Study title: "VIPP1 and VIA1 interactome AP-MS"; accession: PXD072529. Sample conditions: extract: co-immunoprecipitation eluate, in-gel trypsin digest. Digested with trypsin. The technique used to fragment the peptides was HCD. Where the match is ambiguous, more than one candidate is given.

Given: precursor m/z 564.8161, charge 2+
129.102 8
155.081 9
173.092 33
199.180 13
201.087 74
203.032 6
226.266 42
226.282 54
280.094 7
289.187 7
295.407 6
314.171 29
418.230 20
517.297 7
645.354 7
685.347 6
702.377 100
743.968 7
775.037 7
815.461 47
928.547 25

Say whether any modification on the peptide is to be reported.
No modification to report.

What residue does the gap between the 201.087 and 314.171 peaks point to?
That is a gap of 113.084, so it matches leucine or isoleucine (L/I) (residue mass 113.084).

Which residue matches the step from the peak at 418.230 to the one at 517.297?
The residue mass of valine (V) is 99.068, which matches the gap of 99.067.

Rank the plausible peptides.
{"AELLGQVEAAK": "99%"}

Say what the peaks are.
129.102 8 y1-H2O
155.081 9 n/a
173.092 33 a2
199.180 13 n/a
201.087 74 b2
203.032 6 n/a
226.266 42 n/a
226.282 54 n/a
280.094 7 n/a
289.187 7 y3
295.407 6 n/a
314.171 29 b3
418.230 20 y4
517.297 7 y5
645.354 7 y6
685.347 6 y7-NH3
702.377 100 y7
743.968 7 n/a
775.037 7 n/a
815.461 47 y8
928.547 25 y9